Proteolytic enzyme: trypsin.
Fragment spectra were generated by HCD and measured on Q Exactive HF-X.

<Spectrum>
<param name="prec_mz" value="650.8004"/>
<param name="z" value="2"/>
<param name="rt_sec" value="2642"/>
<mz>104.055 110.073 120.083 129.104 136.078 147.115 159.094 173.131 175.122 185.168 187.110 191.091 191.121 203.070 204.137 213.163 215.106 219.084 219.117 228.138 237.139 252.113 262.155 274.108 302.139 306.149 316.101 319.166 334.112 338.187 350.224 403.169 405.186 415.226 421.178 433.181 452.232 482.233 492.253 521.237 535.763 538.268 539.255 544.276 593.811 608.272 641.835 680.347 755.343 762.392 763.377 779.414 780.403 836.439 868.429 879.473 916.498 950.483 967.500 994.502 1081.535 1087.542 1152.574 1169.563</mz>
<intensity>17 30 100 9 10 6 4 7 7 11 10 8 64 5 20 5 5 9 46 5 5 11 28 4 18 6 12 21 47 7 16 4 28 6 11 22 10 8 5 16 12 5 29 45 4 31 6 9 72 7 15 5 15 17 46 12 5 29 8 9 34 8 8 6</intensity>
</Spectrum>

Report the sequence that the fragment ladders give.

In neutral form, the 2+ precursor at m/z 650.8004 has a mass of 1299.586 Da.

y series read C-terminus first; origin at water plus a proton (19.018):
y1 175.122: +156.104 = R
y2 262.155: +87.033 = S
y(n) 521.237: +259.082 = a mass that would fit C(+57.02) + V, or M + Q
y(n) 608.272: +87.035 = S
y(n) 755.343: +147.071 = F
y(n) 868.429: +113.086 = L/I
y(n) 967.500: +99.071 = V
y(n) 1169.563: +202.063 = a mass that would fit A + M, or D + S
Gap between the last y ion and the whole peptide (MH+): 131.03 = M

From a start of one proton (1.007), the b ions read from the N-terminal end:
b2 219.084: +218.077 = a mass that would fit A + M(+15.99), or M + S
b3 334.112: +115.028 = D
b4 433.181: +99.069 = V

Between the cleavages of b 219.084 and y 1169.563, by the precursor mass: 87.05 = S

Reading, N- to C-terminus: MSDVLFS[259.082 Da]SR (unresolved stretches are given as masses). Read L as L or I.

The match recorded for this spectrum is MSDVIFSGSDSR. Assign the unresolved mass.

259.082: GSD, 259.080 by calculation
Calculated mass 1299.577 Da; observed 1299.586 Da.

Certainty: probable
What each peak is:
120.083 → immonium F
755.343 → y7
334.112 → b3
868.429 → y8
608.272 → y6
405.186 → a4
262.155 → y2
433.181 → b4
302.139 → internal SDV
104.055 → immonium M
521.237 → y5
316.101 → b3-H2O
219.084 → b2
967.500 → y9
175.122 → y1
1169.563 → y11
415.226 → internal SDVI
Looks chimeric with: FASDVQLGYNGK [z=2] - y1 147.115, y2 204.137, b2 219.117, b3 306.149, b4 421.178, y5 538.268, y7 779.414